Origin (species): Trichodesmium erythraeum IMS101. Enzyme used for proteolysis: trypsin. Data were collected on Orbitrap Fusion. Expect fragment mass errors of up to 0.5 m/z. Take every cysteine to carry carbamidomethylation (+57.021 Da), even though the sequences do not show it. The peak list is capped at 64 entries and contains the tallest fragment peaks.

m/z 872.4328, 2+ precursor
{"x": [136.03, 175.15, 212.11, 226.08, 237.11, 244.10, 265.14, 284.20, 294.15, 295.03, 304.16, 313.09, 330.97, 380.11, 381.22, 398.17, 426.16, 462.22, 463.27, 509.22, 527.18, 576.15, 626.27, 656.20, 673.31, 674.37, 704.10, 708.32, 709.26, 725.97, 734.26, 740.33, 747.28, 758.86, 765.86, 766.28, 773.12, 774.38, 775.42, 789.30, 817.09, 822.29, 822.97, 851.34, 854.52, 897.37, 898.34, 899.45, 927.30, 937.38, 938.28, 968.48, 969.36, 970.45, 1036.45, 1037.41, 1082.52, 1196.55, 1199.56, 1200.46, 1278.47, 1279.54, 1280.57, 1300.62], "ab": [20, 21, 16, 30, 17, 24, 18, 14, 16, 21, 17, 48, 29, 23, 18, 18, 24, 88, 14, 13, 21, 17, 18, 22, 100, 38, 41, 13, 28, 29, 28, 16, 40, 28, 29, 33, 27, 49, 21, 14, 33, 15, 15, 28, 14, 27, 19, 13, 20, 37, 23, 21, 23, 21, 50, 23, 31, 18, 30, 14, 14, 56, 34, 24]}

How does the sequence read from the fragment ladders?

The precursor's neutral mass is 1742.851 Da, given m/z 872.4328 and charge 2+.

The y-ion series, read from the C-terminus, with a start of 19.018 (water plus a proton):
y2 294.15: +275.13 = tentatively C(+57.02) + D, or F + K/Q, or K/Q + M(+15.99), order unknown
y4 462.22: +168.07 = tentatively A + P, order unknown
y5 576.15: +113.93 = N
y6 673.31: +97.16 = P
y7 774.38: +101.07 = T
y8 937.38: +163.00 = Y
y9 1036.45: +99.07 = V
y10 1199.56: +163.11 = Y
y11 1300.62: +101.06 = T
Delta (MH+ - last y): 443.24 = residues not identified by this step

b ladder, starting at 1.007 for a proton, read from the N-terminus:
b2 244.10: +243.09 = tentatively D + K/Q, or E + N, or G + W, or R + S, order unknown
b3 330.97: +86.87 = S
b? 708.32: +377.35 = residues not identified by this step

Joining the ladders at b 330.97 and y 1300.62: 113.28 = L/I

These singly charged ions give only part of the sequence: [gap 243.09]SLTYVYTPN[gap 168.07][gap 275.13]. Mass does not tell L from I, so L stands for either.

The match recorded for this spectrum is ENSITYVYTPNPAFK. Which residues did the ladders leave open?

243.09: EN, 243.086 by calculation
168.07: PA, 168.090 by calculation
275.13: FK, 275.163 by calculation
The whole peptide comes to 1742.852 Da, against 1742.851 measured.

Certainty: very strong, 99%
Assignments: 136.03 [Y immonium], 226.08 [b2-H2O], 244.10 [b2], 294.15 [y2], 313.09 [b3-H2O], 330.97 [b3], 426.16 [b4-H2O], 462.22 [y4], 463.27 [y4 iso1], 527.18 [b5-H2O], 576.15 [y5], 673.31 [y6], 674.37 [y6 iso1], 708.32 [b6], 774.38 [y7], 775.42 [y7 iso1], 789.30 [b7-H2O], 937.38 [y8], 938.28 [y8 iso1], 1036.45 [y9], 1037.41 [y9 iso1], 1199.56 [y10], 1200.46 [y10 iso1], 1300.62 [y11]